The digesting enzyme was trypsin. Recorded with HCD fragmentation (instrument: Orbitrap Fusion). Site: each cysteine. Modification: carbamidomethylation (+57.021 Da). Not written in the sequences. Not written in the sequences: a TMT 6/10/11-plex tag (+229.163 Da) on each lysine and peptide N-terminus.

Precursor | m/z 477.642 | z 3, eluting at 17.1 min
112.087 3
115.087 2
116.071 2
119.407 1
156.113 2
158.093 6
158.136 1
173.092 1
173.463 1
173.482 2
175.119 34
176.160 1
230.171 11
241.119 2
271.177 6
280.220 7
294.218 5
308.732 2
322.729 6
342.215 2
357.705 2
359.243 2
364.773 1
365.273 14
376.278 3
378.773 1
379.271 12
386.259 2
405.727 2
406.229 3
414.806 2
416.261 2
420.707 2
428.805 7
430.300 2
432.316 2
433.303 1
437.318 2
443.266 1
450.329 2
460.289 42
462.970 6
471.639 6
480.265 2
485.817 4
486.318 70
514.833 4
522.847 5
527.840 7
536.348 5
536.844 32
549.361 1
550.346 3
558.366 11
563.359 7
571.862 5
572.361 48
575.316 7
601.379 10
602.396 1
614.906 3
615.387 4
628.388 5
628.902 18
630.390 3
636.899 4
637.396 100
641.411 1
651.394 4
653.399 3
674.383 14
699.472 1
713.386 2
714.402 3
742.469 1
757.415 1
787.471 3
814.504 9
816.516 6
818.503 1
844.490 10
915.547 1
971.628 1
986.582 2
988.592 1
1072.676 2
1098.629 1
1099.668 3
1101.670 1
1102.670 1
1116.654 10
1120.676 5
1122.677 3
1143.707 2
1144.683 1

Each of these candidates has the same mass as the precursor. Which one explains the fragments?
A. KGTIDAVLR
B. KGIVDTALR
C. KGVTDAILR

Answer: B

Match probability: 0.99
Interpreted peaks:
ion	m/z
y1	175.119
y3	359.243
y4	460.289
y5	575.316
y6	674.383
y7	787.471
y8	844.490
b1^2	294.218
b2^2	322.729
b3^2	379.271
b4^2	428.805
b5	971.628
b5^2	486.318
b6	1072.676
b6^2	536.844
b7	1143.707
b7^2	572.361
b8^2	628.902
y1-17	158.093
y2-17	271.177
y3-17	342.215
y4-17	443.266
b6-18^2	527.840
b7-18^2	563.359
precursor-18^3	471.639
internal TA	173.092
immonium R-17	112.087
tag ion	230.171